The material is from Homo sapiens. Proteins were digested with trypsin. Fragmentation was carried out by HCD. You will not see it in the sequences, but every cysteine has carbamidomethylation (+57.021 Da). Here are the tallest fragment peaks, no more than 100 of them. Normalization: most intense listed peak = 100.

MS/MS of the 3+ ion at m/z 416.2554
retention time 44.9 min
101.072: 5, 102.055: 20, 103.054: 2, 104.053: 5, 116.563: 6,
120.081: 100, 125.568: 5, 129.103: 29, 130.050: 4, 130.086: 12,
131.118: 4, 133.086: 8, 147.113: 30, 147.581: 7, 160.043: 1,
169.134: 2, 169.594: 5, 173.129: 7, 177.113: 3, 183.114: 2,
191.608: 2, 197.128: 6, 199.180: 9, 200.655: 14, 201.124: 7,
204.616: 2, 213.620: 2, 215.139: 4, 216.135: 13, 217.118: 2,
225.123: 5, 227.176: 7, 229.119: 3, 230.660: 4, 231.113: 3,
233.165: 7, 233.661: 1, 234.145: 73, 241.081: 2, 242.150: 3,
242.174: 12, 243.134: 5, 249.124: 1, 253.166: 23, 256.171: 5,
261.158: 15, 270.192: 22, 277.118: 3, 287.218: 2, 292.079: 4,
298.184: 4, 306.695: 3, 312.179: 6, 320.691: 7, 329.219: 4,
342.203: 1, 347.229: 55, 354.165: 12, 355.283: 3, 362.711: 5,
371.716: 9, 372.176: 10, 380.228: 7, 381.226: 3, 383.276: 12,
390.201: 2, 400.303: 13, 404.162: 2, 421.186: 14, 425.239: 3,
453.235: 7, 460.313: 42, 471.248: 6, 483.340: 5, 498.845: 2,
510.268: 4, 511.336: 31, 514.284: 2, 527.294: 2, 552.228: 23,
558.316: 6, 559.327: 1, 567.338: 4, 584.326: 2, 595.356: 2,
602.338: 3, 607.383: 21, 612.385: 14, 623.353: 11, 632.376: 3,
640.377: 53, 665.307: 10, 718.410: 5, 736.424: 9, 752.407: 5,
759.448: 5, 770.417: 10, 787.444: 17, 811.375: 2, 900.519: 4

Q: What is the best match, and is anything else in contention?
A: LRLQEFLLSK
Match confidence: very high

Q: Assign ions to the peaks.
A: 101.072: imm. Q | 102.055: imm. E | 120.081: imm. F | 129.103: y1-H2O | 130.086: y1-NH3 | 147.113: y1 | 173.129: internal LS-CO | 183.114: internal LS-H2O | 199.180: internal LL-CO | 201.124: internal LS | 216.135: y2-H2O | 217.118: y2-NH3 | 227.176: internal LL | 230.660: y4 2+ | 233.165: internal FL-CO | 234.145: y2 | 242.150: internal LQ | 249.124: internal EF-CO | 253.166: b2-NH3 | 256.171: b4 2+ | 261.158: internal FL | 270.192: b2 | 277.118: internal EF | 312.179: b5-NH3 2+ | 320.691: b5 2+ | 329.219: y3-H2O | 347.229: y3 | 355.283: a3 | 383.276: b3 | 390.201: internal EFL | 460.313: y4 | 483.340: a4 | 511.336: b4 | 527.294: internal RLQE | 567.338: y9 2+ | 607.383: y5 | 612.385: a5 | 623.353: b5-NH3 | 640.377: b5 | 718.410: y6-H2O | 736.424: y6 | 759.448: a6 | 770.417: b6-NH3 | 787.444: b6

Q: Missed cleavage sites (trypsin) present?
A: The missed-cleavage count is 1, with no cut after R2.

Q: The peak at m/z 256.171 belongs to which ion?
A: m/z 256.171 is b4 2+: the first 4 residues (LRLQ), charge 2+.